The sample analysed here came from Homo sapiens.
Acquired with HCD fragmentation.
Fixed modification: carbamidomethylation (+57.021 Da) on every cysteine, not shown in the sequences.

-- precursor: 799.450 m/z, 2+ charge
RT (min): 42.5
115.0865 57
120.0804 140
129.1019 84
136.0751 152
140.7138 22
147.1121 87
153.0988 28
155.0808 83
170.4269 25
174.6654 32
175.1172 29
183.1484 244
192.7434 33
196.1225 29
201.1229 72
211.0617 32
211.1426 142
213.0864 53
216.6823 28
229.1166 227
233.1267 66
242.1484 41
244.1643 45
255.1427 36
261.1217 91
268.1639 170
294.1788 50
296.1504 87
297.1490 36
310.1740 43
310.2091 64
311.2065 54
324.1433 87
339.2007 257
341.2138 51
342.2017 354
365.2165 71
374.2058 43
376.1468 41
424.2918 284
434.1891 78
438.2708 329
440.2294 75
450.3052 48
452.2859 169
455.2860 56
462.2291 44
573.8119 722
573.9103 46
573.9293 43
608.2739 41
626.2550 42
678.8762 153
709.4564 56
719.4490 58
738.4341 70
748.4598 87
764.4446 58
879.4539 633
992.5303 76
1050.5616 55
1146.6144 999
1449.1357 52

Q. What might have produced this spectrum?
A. AGLPLPGLPAEGSPPPK - 0.99

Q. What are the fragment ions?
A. 129.1019 is y1-H2O | 147.1121 is y1 | 155.0808 is PG internal | 183.1484 is LP-CO internal | 211.1426 is LP internal | 242.1484 is b3 | 244.1643 is y2 | 268.1639 is GLP internal | 311.2065 is a4 | 339.2007 is b4 | 341.2138 is y3 | 365.2165 is PLPG internal | 424.2918 is a5 | 438.2708 is y4 | 440.2294 is y9++ | 452.2859 is b5 | 573.8119 is y12++ | 678.8762 is y14++ | 719.4490 is b8 | 879.4539 is y9 | 992.5303 is y10 | 1146.6144 is y12

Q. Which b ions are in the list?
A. b3, b4, b5 and b8.

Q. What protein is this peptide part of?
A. A-kinase anchor protein 1, mitochondrial (AKAP1, Q92667), residues 417 to 433.